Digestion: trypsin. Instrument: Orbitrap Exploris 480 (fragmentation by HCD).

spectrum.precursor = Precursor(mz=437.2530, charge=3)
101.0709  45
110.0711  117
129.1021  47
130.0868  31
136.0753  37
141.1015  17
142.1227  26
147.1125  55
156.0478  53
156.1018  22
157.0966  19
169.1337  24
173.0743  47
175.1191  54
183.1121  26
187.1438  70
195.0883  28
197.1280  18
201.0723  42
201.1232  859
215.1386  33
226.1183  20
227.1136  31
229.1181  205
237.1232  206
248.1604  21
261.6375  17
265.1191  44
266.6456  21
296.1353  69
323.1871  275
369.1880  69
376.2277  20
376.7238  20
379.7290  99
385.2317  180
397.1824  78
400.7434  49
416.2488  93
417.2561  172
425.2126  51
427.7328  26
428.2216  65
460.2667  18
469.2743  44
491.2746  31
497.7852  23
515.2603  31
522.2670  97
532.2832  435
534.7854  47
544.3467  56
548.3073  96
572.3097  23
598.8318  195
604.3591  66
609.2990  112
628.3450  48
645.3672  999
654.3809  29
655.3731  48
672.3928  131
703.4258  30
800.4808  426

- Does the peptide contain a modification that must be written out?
  No modification to report.

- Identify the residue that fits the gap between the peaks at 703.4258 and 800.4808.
  The match is proline (P): gap 97.0550, residue mass 97.0528.

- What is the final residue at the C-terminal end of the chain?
  Lysine, i.e. K.

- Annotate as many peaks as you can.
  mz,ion
147.1125,y1 +K
491.2746,y4 +MGR
604.3591,y5 +L
703.4258,y6 +V
800.4808,y7 +P
400.7434,y7++
469.2743,y8++ +H
497.7852,y9++ +G
548.3073,y10++ +T
598.8318,y11++ +T
215.1386,b2 +IT
129.1021,y1-H2O
130.0868,y1-NH3
197.1280,b2-H2O
187.1438,a2
655.3731,p++
110.0711,H immonium

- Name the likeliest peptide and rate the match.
  ITTGHPVLMGRK
Probability correct: 0.99

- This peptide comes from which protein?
  Dihydrofolate reductase (Amuc_2031, B2UP70), residues 39 to 50.